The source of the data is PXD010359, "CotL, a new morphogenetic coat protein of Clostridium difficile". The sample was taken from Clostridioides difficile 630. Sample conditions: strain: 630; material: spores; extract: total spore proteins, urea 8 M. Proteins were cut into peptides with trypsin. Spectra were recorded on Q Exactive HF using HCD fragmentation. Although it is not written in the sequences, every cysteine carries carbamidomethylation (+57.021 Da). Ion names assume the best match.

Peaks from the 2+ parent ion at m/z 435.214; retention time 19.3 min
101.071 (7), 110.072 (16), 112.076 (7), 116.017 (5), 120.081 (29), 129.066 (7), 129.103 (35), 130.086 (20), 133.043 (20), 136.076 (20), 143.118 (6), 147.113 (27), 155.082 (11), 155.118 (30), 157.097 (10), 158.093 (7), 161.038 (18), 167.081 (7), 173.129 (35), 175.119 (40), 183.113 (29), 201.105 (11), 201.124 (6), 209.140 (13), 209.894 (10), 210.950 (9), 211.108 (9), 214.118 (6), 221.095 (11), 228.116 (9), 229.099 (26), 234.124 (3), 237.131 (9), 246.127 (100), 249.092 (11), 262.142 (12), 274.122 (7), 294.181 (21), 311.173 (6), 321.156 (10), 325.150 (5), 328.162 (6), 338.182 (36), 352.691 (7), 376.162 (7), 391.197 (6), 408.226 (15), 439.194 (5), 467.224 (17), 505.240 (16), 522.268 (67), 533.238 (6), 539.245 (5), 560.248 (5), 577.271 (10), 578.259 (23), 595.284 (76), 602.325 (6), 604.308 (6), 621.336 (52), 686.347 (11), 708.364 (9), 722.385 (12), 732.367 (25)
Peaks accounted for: 147.113: y1 +K | 294.181: y2 +F | 408.226: y3 +N | 522.268: y4 +N | 621.336: y5 +V | 311.173: y5 2+ | 722.385: y6 +T | 249.092: b2 +M[Oxidation]T | 129.103: y1-H2O | 130.086: y1-NH3 | 391.197: y3-NH3 | 505.240: y4-NH3 | 604.308: y5-NH3 | 352.691: y6-H2O 2+ | 221.095: a2 | 328.162: int. VNN | 376.162: int. NNF | 120.081: Imm-F
Candidates, best first:
1) M[Oxidation]TVNNFK - 99%
Mods: oxidation on M1; Organism: Clostridioides difficile; Observed mass: 868.413 Da; Order not fixed by the main ion series: none